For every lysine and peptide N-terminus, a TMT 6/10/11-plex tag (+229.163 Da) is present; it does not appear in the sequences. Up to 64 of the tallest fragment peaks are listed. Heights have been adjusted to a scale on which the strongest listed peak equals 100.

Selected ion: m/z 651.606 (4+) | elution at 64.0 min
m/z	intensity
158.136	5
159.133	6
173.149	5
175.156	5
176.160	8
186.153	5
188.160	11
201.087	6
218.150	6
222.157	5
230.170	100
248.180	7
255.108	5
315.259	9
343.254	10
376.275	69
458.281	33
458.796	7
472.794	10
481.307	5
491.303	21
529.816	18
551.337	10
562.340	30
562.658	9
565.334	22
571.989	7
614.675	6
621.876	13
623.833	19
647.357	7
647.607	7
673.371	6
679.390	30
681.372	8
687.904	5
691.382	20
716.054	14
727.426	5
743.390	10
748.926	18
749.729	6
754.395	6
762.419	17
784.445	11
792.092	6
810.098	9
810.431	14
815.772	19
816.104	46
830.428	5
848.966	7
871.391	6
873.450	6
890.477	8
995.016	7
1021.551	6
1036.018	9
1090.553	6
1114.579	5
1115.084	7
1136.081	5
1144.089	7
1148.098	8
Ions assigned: 376.275 y1 +K | 491.303 y2 +D | 562.340 y3 +A | 691.382 y4 +E | 762.419 y5 +A | 890.477 y6 +Q | 1090.553 y8 +AE | 623.833 y9^2+ +R | 830.428 y13^2+ | 716.054 y15^3+ +KE | 754.395 y16^3+ +D | 343.254 b1 +L | 458.281 b2 +D | 472.794 b4^2+ +KE | 529.816 b5^2+ +N | 565.334 b6^2+ +A | 621.876 b7^2+ +I | 679.390 b8^2+ +D | 571.989 b11^3+ +RAE | 614.675 b12^3+ +Q | 1021.551 b14^2+ +AE | 681.372 b14^3+ | 1114.579 b16^2+ +AD | 743.390 b16^3+ | 673.371 y4-H2O | 873.450 y6-NH3 | 748.926 b9-NH3^2+ | 784.445 b10-NH3^2+ | 848.966 b11-NH3^2+ | 315.259 a1 | 647.357 p-NH3^4+ | 201.087 internal AE | 230.170 intact tag | 647.607 p-NH3^4+ iso1 | 1115.084 b16^2+ iso1
Assignment: LDKENAIDRAEQAEADK
Confidence: tentative, 50%
Alternative assignments: LDKENALDRAEQAEADK - tentative, 50%
The sequence fits with Ile and with Leu.
Precursor neutral mass: 2602.395 Da

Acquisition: Sampled organism(s): Equus caballus. The sample: strain: Thoroughbred; material: gluteus medius muscle; mixed groups: 5 RER-susceptible and 5 control horses in one TMT11 multiplex. Enzyme: trypsin. Spectrometer: Q Exactive HF.